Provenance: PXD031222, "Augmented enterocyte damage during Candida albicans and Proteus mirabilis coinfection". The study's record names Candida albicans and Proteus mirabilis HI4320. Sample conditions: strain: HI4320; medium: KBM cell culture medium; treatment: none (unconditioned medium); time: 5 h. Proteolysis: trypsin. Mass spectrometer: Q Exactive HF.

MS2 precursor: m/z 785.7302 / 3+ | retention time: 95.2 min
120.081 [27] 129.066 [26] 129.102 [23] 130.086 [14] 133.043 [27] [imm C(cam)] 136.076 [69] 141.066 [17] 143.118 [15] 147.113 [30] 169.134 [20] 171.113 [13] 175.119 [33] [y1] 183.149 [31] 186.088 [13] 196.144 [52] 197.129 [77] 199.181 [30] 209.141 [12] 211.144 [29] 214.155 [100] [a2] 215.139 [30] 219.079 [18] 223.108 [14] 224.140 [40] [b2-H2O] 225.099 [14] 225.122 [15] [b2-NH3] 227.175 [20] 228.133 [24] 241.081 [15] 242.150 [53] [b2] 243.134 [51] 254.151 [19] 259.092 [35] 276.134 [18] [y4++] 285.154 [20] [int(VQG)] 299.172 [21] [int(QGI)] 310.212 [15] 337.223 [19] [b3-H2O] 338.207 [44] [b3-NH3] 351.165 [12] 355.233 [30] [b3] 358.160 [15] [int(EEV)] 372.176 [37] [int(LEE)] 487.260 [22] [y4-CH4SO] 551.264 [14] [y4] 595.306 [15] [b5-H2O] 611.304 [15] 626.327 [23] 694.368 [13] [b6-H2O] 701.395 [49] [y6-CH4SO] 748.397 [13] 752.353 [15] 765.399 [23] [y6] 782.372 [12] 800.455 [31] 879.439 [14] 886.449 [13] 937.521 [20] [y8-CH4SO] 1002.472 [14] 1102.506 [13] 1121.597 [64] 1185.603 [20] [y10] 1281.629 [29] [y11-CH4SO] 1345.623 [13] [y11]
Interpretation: QLLEEVQGIC[Carbamidomethyl]PSHVTIM[Oxidation]QTR (probable, 90%)
Modified residues: carbamidomethylation on C10 and oxidation on M17
Formula: C99H167N29O33S2
Calculated monoisotopic mass: 2354.1723 Da
Mass error: -1.5 ppm
Intensity explained: 41%
Backbone bonds with an ion: 7 of 19
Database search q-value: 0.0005
Observed mass: 2354.169 Da
Order not fixed by the main ion series: Q1-L2, E4-I9, P11-V14, T15-I16, M17-T19